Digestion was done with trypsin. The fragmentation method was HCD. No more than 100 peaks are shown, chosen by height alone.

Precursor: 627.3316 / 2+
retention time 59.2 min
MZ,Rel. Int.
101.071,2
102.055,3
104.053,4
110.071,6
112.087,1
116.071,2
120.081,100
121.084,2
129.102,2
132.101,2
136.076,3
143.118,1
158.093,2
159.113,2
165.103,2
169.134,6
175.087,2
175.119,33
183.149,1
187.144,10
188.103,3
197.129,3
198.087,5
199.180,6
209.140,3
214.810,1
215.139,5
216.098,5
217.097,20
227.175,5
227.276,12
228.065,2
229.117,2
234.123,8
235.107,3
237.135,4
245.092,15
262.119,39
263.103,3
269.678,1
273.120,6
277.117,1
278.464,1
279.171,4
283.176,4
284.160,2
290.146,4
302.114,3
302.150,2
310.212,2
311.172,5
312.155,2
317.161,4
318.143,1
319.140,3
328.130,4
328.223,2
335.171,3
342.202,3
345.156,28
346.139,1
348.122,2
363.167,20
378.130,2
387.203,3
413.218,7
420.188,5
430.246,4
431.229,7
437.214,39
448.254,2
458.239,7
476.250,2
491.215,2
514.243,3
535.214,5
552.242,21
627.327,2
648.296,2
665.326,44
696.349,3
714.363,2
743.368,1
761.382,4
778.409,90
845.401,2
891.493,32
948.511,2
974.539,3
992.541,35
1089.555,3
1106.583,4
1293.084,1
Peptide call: FNTILIDFDR
Confidence: confident
Modified residues: none
Formula: C58H88N14O17
Monoisotopic mass: 1252.6452 Da
Precursor mass error: +2.8 ppm
Bond coverage: 9 of 9
Order not fixed by the main ion series: none
Assignments: imm. F at 120.081, y6 at 778.409, y5 at 665.326, y3 at 437.214, b2 at 262.119, y8 at 992.541, y1 at 175.119, y7 at 891.493, b3-H2O at 345.156, y4 at 552.242, b3 at 363.167, b2-NH3 at 245.092, int TI-CO at 187.144, a2 at 234.123, b4-H2O at 458.239, int IL-CO at 199.180, y2-NH3 at 273.120, y3-NH3 at 420.188, int TI at 215.139, int NT at 216.098, y4-NH3 at 535.214, int NT-H2O at 198.087, int IL at 227.175, y9 at 1106.583, y2 at 290.146, y6-NH3 at 761.382, int TI-H2O at 197.129, int NT-CO at 188.103, a3 at 335.171, int DF at 263.103, int DF-CO at 235.107, y8-H2O at 974.539, int LID at 342.202, y9-NH3 at 1089.555, a4 at 448.254, precursor++ at 627.327, imm. F iso1 at 121.084, int DFD at 378.130, y5-NH3 at 648.296, y1-NH3 at 158.093, b4 at 476.250, int ID at 229.117, int IDFD at 491.215, int TIL at 328.223, int TIL-H2O at 310.212, imm. R-NH3 at 112.087, b3-NH3 at 346.139